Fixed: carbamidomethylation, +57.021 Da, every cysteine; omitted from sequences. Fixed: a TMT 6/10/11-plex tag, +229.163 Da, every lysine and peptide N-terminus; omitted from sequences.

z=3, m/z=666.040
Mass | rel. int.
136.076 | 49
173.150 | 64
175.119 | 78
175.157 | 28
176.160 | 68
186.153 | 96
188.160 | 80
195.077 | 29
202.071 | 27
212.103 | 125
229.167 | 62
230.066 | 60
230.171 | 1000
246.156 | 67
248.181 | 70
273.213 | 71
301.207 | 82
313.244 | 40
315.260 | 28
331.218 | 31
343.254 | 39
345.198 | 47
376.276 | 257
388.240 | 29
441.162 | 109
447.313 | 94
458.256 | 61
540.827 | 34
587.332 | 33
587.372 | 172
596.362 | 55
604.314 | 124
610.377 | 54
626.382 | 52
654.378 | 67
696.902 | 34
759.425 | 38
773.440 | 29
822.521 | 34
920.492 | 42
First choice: ASTDKFEYGYK, probability 99%
PTMs: only the fixed ones
Chemical formula: C84[13C]12H145N16[15N]3O26
Theoretical neutral mass: 1995.0922 Da
Backbone bonds with an ion: 6 of 10
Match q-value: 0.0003
Neutral mass: 1995.098 Da
Annotated peaks:
  230.171 tag ion
  376.276 y1
  604.314 b4
  301.207 b1
  273.213 a1
  596.362 y3
  136.076 imm. Y
  759.425 y4
  696.902 y7 2+
  388.240 b2

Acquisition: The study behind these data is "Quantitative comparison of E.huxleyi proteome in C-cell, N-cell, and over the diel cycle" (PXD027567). Origin (species): Emiliania huxleyi. Protease: trypsin. MS instrument: Q Exactive HF | fragmentation: HCD.